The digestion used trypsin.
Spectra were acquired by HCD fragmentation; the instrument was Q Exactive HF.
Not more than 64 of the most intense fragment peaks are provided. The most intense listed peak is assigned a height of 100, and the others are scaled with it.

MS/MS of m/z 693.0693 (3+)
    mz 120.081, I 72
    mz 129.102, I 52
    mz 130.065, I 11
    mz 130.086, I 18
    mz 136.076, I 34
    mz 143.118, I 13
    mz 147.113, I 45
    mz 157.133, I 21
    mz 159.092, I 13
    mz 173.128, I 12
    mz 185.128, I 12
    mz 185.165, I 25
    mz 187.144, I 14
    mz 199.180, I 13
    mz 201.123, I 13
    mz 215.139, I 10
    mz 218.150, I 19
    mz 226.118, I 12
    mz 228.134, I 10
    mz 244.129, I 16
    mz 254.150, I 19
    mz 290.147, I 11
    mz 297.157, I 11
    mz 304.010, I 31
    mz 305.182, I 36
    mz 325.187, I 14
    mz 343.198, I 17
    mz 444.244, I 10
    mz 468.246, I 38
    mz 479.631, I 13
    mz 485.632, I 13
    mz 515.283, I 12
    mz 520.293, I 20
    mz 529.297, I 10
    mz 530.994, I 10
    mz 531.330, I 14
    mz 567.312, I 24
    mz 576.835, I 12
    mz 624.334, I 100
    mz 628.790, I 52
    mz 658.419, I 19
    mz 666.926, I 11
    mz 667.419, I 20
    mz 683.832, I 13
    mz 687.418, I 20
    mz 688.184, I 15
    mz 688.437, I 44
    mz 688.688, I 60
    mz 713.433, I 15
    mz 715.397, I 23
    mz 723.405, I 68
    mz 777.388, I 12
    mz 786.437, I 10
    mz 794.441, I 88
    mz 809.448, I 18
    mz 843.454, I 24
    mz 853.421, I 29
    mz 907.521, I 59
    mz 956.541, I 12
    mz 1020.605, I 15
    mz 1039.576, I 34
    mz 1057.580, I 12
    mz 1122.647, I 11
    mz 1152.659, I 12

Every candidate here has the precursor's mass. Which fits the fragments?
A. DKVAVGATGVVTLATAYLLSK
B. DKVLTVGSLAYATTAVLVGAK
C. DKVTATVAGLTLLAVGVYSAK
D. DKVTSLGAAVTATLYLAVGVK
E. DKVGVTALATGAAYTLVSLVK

C, which is DKVTATVAGLTLLAVGVYSAK. b and y ions with a match: 4 for A, 5 for B, 20 for C, 5 for D and 4 for E.

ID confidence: 99%
Peak assignments:
147.113 → y1
218.150 → y2
305.182 → y3
468.246 → y4
567.312 → y5
624.334 → y6
723.405 → y7
794.441 → y8
907.521 → y9
1020.605 → y10
244.129 → b2
343.198 → b3
444.244 → b4
515.283 → b5
715.397 → b7
786.437 → b8
843.454 → b9
956.541 → b10
1057.580 → b11
529.297 → b11++
129.102 → y1-H2O
130.086 → y1-NH3
201.123 → y2-NH3
226.118 → b2-H2O
325.187 → b3-H2O
1039.576 → b11-H2O
520.293 → b11-H2O++
1152.659 → b12-H2O
576.835 → b12-H2O++
157.133 → internal-LA-CO
185.128 → internal-LA
187.144 → internal-LT-CO
215.139 → internal-LT
228.134 → internal-VAG
136.076 → Y immonium